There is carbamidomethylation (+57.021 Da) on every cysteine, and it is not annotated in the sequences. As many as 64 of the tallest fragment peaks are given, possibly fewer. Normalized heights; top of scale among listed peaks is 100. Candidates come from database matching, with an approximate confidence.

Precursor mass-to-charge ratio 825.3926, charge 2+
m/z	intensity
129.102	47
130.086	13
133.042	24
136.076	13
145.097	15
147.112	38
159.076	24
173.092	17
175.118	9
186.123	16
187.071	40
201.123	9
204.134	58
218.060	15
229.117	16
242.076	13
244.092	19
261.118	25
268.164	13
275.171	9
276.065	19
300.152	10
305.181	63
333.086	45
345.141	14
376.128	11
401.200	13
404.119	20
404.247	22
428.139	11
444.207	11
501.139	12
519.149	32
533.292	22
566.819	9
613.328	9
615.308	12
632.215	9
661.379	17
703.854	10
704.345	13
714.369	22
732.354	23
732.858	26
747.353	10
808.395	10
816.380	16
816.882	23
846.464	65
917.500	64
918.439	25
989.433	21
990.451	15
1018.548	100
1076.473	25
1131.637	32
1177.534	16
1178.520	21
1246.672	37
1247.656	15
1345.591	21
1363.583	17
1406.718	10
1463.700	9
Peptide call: DAGCDLTAGQKEVTGK (0.99)
PTMs: only the fixed ones; Chemical formula: C66H112N20O27S; Precursor error: -1.2 ppm; Intensity explained: 73%; Backbone bonds with an ion: 13 of 15; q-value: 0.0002
Peak assignments: 129.102 y1-H2O; 130.086 y1-NH3; 133.042 imm(C(cam)); 145.097 internal TA-CO; 147.112 y1; 159.076 a2; 173.092 internal TA; 186.123 y2-H2O; 187.071 b2; 201.123 internal VT; 204.134 y2; 218.060 internal GC; 229.117 internal DL; 244.092 b3; 276.065 internal CD; 305.181 y3; 333.086 internal GCD; 376.128 a4; 401.200 internal DLTA; 404.119 b4; 404.247 y4; 501.139 b5-H2O; 519.149 b5; 533.292 y5; 661.379 y6; 703.854 y13 2+; 732.354 y14 2+; 732.858 y14 2+ isotope; 816.380 precursor-H2O 2+; 816.882 precursor-NH3 2+; 846.464 y8; 917.500 y9; 1018.548 y10; 1131.637 y11; 1246.672 y12; 1345.591 b13; 1463.700 y14

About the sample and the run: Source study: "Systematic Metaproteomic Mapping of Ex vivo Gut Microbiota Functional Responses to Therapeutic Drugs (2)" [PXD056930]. Protein cleavage by trypsin. The instrument in this experiment was Orbitrap Exploris 480; ions were fragmented by HCD.